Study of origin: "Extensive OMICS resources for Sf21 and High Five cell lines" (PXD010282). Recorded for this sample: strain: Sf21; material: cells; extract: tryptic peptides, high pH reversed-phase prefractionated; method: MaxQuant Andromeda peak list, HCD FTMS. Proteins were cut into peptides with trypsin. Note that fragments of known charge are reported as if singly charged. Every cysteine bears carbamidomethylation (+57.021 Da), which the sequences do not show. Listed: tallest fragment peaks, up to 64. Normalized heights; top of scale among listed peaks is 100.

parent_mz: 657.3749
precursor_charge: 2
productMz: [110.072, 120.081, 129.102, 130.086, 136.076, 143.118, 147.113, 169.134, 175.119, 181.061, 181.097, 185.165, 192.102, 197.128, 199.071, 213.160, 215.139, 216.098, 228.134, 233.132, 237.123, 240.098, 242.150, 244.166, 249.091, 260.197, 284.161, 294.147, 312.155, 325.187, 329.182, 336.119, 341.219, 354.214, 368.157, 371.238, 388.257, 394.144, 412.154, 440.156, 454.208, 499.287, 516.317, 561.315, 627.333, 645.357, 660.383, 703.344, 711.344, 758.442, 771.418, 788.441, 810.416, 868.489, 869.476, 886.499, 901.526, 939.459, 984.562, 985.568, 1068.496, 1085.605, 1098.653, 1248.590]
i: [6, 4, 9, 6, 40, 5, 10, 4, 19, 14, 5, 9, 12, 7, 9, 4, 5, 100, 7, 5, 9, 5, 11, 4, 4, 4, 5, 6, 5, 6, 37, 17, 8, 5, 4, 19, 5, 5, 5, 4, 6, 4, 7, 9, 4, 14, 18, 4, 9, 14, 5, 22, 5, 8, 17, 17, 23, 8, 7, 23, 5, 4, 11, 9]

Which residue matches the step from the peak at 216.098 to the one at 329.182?
For a gap of 113.084, the match is leucine or isoleucine (L/I), with residue mass 113.084.

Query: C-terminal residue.
Lysine (K)

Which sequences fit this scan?
SQLVQIEQQLK 0.99

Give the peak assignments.
* 216.10 = b2
* 329.18 = b3
* 985.57 = y8
* 886.50 = y7
* 869.48 = y7-NH3
* 645.36 = y5
* 758.44 = y6
* 1098.65 = y9
* 242.15 = int. QL
* 147.11 = y1
* 185.17 = int. LV-CO
* 199.07 = b2-NH3
* 129.10 = y1-H2O
* 341.22 = int. QLV
* 868.49 = y7-H2O
* 228.13 = int. VQ
* 516.32 = y4
* 130.09 = y1-NH3
* 388.26 = y3
* 312.16 = b3-NH3
* 499.29 = y4-NH3
* 260.20 = y2
* 213.16 = int. LV

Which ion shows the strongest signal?
m/z: 216.098 | Ion: b2 | Description: the first 2 residues (SQ), charge 1+

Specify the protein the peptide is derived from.
SFRICE_017158 (SFRICE_017158, A0A2H1W4Y9, Spodoptera frugiperda), residues 404 to 414; it is shared, with other genes numbering 3.

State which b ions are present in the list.
b2 and b3.

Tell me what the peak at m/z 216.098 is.
m/z 216.098 = b2; the first 2 residues (SQ), charge 1+.